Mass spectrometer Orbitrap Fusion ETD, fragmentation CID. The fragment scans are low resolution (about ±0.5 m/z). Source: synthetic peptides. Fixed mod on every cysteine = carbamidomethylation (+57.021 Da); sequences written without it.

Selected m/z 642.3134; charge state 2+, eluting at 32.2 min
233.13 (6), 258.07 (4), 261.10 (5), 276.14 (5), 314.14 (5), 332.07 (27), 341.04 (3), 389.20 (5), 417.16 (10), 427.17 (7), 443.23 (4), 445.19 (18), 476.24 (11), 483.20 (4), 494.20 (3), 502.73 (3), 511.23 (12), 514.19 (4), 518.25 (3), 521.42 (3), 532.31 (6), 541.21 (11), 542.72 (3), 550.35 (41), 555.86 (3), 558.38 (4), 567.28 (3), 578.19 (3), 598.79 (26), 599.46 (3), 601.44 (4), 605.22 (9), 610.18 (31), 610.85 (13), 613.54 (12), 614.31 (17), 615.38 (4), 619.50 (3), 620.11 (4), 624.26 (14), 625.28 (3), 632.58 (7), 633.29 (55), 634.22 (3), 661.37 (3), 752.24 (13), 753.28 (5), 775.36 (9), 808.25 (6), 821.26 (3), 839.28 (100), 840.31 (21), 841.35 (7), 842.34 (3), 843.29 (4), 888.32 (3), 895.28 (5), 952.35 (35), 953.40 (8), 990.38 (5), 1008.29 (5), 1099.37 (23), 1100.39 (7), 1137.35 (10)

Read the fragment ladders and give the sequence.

The precursor ion at m/z 642.3134 carries charge 2+, so its neutral mass is 1282.612 Da.

The y ions, taken from the C-terminus, build up from water plus a proton (19.018):
y2 276.14: +257.12 = maybe A + W, or C(+57.02) + P, or E + K/Q, or R + T; order not shown
y3 389.20: +113.06 = L/I
y4 476.24: +87.04 = S
y5 605.22: +128.98 = E
y6 752.24: +147.02 = a gap consistent with F, or M(+15.99)
y7 839.28: +87.04 = S
y8 952.35: +113.07 = L/I
y9 1099.37: +147.02 = F
Last y -> MH+ (whole peptide): 184.25 = maybe A + L/I, or P + S; order not shown

b-ion series, N-terminus onward, starting at 1.007 (a proton):
b ion 332.07: +331.06 = a gap of unknown composition
b ion 445.19: +113.12 = L/I
b ion 532.31: +87.12 = S
b ion 808.25: +275.94 = maybe E + F, or E + M(+15.99), or L/I + Y; order not shown
b ion 895.28: +87.03 = S
b ion 1008.29: +113.01 = L/I
b ion 1137.35: +129.06 = E
Delta mass, final b ion to full peptide (MH+ minus water): 128.26 = K/Q

Result: <gap 184.25>FLS<gap 147.02>ESLE(K/Q), incomplete where a mass is shown. Any L could be I.

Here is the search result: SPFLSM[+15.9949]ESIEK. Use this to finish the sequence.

184.25: SP, 184.085 by calculation
147.02: M[+15.9949], 147.035 by calculation
Its calculated mass is 1282.612 Da, and the precursor gives 1282.612.

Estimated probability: 0.99
Annotation: y2 (276.14), y3 (389.20), y4 (476.24), y5 (605.22), y6 (752.24), y7 (839.28), y8 (952.35), y9 (1099.37), y9(2+) (550.35), y10(2+) (598.79), b3 (332.07), b4 (445.19), b5 (532.31), b7 (808.25), b8 (895.28), b9 (1008.29), b10 (1137.35), y2-H2O (258.07), y7-H2O (821.26), y9-H2O(2+) (541.21), b3-H2O (314.14), b4-H2O (427.17), b5-H2O (514.19), b9-H2O (990.38), a4 (417.16), parent-H2O(2+) (633.29), y6+i (753.28), y7+i (840.31), y8+i (953.40), y9+i (1100.39)